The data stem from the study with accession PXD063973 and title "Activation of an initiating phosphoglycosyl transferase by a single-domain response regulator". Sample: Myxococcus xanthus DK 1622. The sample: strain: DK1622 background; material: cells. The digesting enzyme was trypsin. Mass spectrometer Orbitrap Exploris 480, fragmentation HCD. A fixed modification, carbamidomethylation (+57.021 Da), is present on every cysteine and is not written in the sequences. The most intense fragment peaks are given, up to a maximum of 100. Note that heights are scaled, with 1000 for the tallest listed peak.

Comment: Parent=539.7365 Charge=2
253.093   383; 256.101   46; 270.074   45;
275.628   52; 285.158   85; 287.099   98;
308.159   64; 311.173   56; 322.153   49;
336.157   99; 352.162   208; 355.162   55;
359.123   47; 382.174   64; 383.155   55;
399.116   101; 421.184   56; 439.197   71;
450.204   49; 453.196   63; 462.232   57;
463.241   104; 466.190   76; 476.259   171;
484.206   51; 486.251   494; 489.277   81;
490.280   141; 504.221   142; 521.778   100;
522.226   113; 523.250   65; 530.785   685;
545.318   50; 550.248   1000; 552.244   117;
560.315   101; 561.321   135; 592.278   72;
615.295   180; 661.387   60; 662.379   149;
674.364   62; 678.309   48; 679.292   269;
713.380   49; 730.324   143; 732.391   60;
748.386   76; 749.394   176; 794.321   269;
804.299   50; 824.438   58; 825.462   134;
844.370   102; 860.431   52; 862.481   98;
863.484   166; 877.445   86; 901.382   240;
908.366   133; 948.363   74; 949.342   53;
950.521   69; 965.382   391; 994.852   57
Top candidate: LGNDEPMM[+15.9949]R (confidence 65%); else LGNDEPM[+15.9949]MR (confidence 30%)
Species: Myxococcus xanthus
Measured neutral mass: 1077.458 Da
Peak annotations (best match): {"y4++": 275.628, "b3": 285.158, "int(GND)": 287.099, "y2": 322.153, "int(NDE)": 359.123, "b4-H2O": 382.174, "b4-NH3": 383.155, "y3": 453.196, "y4-CH4SO": 486.251, "y4": 550.248, "y5-CH4SO": 615.295, "y5": 679.292, "y6-CH4SO": 730.324, "y6": 794.321, "y7-CH4SO": 844.370, "y8-CH4SO": 901.382, "y7": 908.366, "y8-NH3": 948.363, "y8": 965.382}